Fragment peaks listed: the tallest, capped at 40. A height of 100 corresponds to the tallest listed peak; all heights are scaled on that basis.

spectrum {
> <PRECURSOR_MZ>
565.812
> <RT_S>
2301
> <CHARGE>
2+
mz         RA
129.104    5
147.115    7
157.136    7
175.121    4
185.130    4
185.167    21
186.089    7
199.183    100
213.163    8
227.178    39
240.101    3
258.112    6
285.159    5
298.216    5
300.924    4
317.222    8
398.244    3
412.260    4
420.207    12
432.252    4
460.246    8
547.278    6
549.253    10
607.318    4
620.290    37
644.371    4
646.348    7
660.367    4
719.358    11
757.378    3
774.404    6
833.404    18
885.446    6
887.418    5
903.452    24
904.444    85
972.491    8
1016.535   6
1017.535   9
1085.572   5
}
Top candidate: IIANVAEGGMR
How sure: 99%
Elemental formula: C47H83N15O15S | Share of listed intensity explained: 72% | Neutral mass: 1129.609 Da | Order taken from the database: G8-M10
Matched peaks: internal IA-CO 157.136 | y1 175.121 | internal IA 185.130 | internal AN 186.089 | a2 199.183 | b2 227.178 | internal AEG-H2O 240.101 | internal AEG 258.112 | internal ANV 285.159 | b3 298.216 | internal IANV 398.244 | b4 412.260 | y4 420.207 | y5 549.253 | y6 620.290 | y7 719.358 | y8 833.404 | y9-NH3 887.418 | y9 904.444 | y10 1017.535
Likely also present: IIEQVDDGIK/2 at m/z 565.32, with y1 147.115 | y3 317.222 | y4 432.252 | y5 547.278 | y6 646.348 | y8 903.452 | y9 1016.535

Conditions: Sample conditions: material: bacterial cells; medium: meat simulation medium; time: exponential growth phase. Protease for the digest: trypsin. Recorded with HCD fragmentation (instrument: Q Exactive HF-X).